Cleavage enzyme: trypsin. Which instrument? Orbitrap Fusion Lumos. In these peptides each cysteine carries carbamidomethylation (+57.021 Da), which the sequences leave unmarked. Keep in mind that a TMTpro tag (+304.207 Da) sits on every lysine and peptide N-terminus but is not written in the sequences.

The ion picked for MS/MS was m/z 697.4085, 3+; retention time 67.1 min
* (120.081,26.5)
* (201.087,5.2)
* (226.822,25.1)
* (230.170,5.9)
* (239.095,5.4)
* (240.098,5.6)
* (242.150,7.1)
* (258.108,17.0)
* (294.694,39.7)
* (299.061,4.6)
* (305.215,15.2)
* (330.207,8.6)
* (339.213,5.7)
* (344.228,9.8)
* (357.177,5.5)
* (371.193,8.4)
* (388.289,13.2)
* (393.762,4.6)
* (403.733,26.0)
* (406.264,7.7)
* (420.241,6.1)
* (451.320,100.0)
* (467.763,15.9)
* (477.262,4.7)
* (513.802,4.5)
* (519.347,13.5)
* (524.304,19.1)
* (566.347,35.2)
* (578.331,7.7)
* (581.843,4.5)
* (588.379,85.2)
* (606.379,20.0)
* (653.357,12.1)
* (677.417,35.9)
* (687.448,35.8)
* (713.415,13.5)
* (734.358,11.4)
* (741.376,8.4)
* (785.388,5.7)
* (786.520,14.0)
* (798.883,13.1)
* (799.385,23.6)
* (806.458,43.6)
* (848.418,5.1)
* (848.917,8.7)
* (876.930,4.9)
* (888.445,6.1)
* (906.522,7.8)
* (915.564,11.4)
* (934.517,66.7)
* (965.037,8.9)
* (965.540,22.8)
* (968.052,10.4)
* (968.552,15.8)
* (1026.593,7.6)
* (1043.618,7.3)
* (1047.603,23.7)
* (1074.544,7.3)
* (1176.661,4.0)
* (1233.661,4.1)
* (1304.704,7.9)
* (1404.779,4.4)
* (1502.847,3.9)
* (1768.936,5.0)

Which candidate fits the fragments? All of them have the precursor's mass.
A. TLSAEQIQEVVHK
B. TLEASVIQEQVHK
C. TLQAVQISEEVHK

Candidate A.

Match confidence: 0.99
Fragment assignments: 451.32 = y1; 588.38 = y2; 294.69 = y2^2; 687.45 = y3; 344.23 = y3^2; 786.52 = y4; 393.76 = y4^2; 915.56 = y5; 1043.62 = y6; 406.26 = b1; 519.35 = b2; 606.38 = b3; 677.42 = b4; 806.46 = b5; 934.52 = b6; 1047.60 = b7; 1304.70 = b9; 1502.85 = b11; 1026.59 = y6-NH3; 513.80 = y6-NH3^2; 906.52 = a6; 201.09 = int AE; 240.10 = int EQ-H2O; 242.15 = int QI; 258.11 = int EQ; 357.18 = int QEV; 371.19 = int EQI; 305.22 = tag ion
Likely interfering peptide: DGYTFVSHQQEVGTGYFDK, charge 4, m/z 697.35; its peaks: 477.26 = b2; 566.35 = y2; 713.42 = y3; 741.38 = b4; 888.45 = b5; 1074.54 = b7